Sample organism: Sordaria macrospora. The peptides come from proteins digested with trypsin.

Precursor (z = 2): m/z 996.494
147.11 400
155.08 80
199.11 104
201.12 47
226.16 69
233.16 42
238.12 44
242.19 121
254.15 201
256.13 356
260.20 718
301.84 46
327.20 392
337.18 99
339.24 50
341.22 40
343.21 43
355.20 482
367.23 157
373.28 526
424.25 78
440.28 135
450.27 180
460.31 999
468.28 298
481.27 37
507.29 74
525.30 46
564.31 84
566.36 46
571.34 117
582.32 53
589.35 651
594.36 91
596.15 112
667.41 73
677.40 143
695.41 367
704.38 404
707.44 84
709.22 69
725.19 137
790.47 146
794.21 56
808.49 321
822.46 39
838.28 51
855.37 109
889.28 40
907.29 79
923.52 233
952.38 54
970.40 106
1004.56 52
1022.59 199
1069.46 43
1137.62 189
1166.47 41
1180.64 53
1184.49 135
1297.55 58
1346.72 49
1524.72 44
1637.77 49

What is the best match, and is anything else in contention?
{"TPGVIGGLLDVDC[+47.9847]DESIIK": "90%"}

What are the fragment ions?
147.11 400 y1
155.08 80 PG internal
199.11 104 b2
201.12 47 SI internal
226.16 69 unassigned
233.16 42 unassigned
238.12 44 b3-18
242.19 121 y2-18
254.15 201 PGV internal
256.13 356 b3
260.20 718 y2
301.84 46 unassigned
327.20 392 a4
337.18 99 b4-18
339.24 50 unassigned
341.22 40 IGGL internal
343.21 43 unassigned
355.20 482 b4
367.23 157 PGVI internal
373.28 526 y3
424.25 78 PGVIG internal
440.28 135 a5
450.27 180 b5-18
460.31 999 y4
468.28 298 b5
481.27 37 PGVIGG internal
507.29 74 b6-18
525.30 46 b6
564.31 84 b7-18
566.36 46 unassigned
571.34 117 y5-18
582.32 53 b7
589.35 651 y5
594.36 91 unassigned
596.15 112 unassigned
667.41 73 a8
677.40 143 b8-18
695.41 367 b8
704.38 404 y6
707.44 84 unassigned
709.22 69 unassigned
725.19 137 unassigned
790.47 146 b9-18
794.21 56 unassigned
808.49 321 b9
822.46 39 unassigned
838.28 51 unassigned
855.37 109 y7
889.28 40 unassigned
907.29 79 unassigned
923.52 233 b10
952.38 54 unassigned
970.40 106 y8
1004.56 52 b11-18
1022.59 199 b11
1069.46 43 y9
1137.62 189 b12
1166.47 41 unassigned
1180.64 53 unassigned
1184.49 135 y10
1297.55 58 unassigned
1346.72 49 unassigned
1524.72 44 y14
1637.77 49 y15

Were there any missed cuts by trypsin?
It has none.

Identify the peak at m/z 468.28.
That's b5 at m/z 468.28, in other words the first 5 residues (TPGVI), charge 1+.

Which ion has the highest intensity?
m/z 460.31 corresponds to y4, i.e. the last 4 residues (SIIK), charge 1+.

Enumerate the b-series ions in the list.
b2, b3, b4, b5, b6, b7, b8, b9, b10, b11 and b12.